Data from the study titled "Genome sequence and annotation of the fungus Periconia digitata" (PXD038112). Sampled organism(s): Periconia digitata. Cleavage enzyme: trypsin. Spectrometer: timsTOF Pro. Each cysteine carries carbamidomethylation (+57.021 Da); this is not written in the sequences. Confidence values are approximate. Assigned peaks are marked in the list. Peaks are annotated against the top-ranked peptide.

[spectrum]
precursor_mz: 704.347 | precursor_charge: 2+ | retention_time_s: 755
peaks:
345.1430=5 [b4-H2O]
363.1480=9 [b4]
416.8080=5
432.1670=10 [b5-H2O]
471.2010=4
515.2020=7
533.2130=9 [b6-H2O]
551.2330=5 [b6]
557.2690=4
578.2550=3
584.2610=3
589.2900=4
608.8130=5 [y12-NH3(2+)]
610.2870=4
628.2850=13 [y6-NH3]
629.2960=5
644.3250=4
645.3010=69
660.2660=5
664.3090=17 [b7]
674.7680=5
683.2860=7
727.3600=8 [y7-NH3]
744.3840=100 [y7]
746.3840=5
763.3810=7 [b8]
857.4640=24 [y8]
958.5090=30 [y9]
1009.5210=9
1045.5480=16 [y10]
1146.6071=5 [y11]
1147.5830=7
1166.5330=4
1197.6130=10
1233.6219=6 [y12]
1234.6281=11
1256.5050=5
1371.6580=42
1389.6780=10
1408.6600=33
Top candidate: SSSTSTIVGDQTPK, probability 0.99
Modified residues: none | Molecular formula: C57H98N16O25 | Calculated monoisotopic mass: 1406.6889 Da | Matched intensity: 50% | Backbone bonds with an ion: 7 of 13 | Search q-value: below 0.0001 | Protein: non-specific serine/threonine protein kinase (PDIGIT_LOCUS10793, A0A9W4ULT2) | Residues: 23-36 | Residues whose order the peaks leave open: G9-K14